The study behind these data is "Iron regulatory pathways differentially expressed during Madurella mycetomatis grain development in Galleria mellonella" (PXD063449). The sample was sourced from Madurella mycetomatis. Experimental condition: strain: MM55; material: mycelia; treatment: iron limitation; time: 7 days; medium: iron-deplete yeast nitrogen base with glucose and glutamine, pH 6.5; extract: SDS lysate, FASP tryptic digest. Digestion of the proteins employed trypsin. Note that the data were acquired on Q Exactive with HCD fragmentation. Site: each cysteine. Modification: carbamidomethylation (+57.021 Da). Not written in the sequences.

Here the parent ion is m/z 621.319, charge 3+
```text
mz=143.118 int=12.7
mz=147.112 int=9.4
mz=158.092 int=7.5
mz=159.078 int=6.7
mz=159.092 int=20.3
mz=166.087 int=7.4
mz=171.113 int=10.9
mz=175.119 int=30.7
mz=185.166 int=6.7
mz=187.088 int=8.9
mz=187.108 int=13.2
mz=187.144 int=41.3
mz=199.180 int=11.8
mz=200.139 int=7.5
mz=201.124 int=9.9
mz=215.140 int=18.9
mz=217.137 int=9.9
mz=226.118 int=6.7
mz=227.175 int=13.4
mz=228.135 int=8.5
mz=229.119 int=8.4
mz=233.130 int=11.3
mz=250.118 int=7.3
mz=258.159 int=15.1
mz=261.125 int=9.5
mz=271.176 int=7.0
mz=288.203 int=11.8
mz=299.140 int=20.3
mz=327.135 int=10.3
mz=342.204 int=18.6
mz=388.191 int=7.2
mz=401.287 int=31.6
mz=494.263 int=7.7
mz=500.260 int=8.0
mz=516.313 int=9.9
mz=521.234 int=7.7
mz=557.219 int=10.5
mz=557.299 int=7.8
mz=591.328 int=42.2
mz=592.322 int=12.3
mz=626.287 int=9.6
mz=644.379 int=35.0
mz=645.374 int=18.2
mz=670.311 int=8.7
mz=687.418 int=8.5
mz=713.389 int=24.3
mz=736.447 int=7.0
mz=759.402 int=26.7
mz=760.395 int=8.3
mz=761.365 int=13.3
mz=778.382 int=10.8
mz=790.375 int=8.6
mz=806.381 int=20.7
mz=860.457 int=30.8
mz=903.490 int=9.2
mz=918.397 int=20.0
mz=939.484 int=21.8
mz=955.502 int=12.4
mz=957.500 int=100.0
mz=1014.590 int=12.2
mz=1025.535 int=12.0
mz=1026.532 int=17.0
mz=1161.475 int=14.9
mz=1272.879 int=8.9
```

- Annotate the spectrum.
  175.119: y1 +R | 288.203: y2 +L | 401.287: y3 +L | 516.313: y4 +D | 644.379: y5 +Q | 759.402: y6 +D | 957.500: y8 +PT | 806.381: b6 | 158.092: y1-NH3 | 271.176: y2-NH3 | 939.484: y8-H2O | 626.287: b5-NH3 | 258.159: a2 | 342.204: int(DLL) | 521.234: int(DKNY) | 557.219: int(PTDQD) | 159.092: imm(W)

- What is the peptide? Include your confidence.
  #1 VWDKNYVPTDQDLLR [secure, 99%]

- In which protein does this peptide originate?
  Guanine nucleotide-binding protein alpha-2 subunit (MMYC01_209334, A0A175VSG5), residues 164 to 178.